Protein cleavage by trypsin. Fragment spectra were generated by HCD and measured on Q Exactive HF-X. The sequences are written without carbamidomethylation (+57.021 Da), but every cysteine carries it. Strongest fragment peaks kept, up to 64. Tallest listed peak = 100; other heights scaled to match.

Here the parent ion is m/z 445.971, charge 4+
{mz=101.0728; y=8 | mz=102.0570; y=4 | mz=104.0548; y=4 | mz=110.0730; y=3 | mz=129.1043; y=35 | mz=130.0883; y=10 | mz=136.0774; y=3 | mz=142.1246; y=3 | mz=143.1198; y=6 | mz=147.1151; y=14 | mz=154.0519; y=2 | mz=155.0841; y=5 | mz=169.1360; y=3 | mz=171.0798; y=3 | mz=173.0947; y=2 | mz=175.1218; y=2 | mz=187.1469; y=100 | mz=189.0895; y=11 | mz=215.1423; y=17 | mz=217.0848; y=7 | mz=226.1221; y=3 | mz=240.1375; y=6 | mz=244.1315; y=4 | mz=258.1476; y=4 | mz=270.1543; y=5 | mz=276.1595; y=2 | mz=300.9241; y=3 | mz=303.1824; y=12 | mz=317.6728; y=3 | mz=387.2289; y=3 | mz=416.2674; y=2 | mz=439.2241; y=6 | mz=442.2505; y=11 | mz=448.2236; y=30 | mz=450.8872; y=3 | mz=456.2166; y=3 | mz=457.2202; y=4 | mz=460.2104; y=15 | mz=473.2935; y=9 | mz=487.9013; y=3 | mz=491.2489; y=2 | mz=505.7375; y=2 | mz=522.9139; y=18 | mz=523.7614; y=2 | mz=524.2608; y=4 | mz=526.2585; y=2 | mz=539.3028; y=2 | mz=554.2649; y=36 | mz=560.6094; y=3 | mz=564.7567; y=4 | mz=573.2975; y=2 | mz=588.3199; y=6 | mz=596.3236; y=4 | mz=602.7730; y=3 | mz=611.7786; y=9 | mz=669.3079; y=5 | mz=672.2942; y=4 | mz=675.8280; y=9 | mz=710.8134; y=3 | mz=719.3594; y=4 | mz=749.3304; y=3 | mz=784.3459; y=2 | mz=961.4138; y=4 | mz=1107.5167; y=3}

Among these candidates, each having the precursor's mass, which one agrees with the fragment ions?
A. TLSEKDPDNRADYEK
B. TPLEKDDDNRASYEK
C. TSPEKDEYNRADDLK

The answer is A. Compare the matched b and y ions: 13 for A, 5 for B and 4 for C.

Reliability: near certain, 99%
Ions assigned:
102.0570: E immonium
129.1043: y1-H2O
130.0883: y1-NH3
136.0774: Y immonium
147.1151: y1
187.1469: a2
189.0895: int. SE-CO
215.1423: b2
217.0848: int. SE
244.1315: int. KD
258.1476: y2-H2O
276.1595: y2
439.2241: y3
448.2236: y7^2+
450.8872: y11^3+
456.2166: int. KDPD
457.2202: int. DNRA
460.2104: int. SEKD
505.7375: y8^2+
522.9139: y13^3+
554.2649: y9^2+
560.6094: y14^3+
602.7730: y10-H2O^2+
611.7786: y10^2+
669.3079: int. PDNRAD
675.8280: y11^2+
1107.5167: y9